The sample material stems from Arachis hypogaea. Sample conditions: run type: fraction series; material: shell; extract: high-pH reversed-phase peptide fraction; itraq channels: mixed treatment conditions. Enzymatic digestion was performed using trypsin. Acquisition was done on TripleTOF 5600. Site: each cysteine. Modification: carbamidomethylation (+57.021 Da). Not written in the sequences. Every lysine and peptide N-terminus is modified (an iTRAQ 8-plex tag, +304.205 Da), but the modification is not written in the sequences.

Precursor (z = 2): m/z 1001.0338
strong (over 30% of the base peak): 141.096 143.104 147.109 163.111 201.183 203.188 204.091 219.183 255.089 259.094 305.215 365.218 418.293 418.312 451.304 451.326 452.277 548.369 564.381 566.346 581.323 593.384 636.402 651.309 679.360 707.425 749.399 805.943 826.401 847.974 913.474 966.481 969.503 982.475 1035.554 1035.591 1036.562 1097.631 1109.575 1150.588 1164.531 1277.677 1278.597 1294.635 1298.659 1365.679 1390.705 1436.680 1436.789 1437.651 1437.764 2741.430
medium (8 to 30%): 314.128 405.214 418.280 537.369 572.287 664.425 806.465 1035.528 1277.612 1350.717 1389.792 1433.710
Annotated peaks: intact tag at 305.215; b1 at 418.293; a2 at 537.369; b3 at 636.402; y5 at 679.360; b4 at 707.425; b7 at 966.481; y9 at 1035.554; y10 at 1150.588; y12-NH3 at 1277.612; y12-NH3 isotope at 1278.597; y12 at 1294.635; y13 at 1365.679; y14 at 1436.680; b12 at 1436.789
Peptide call: LFAAGSDSGIVNIYNR
ID confidence: 99%
Molecular formula: C82[13C]7H141N24[15N]O27 | Monoisotopic mass: 2000.0634 Da | Backbone bonds with an ion: 8 of 15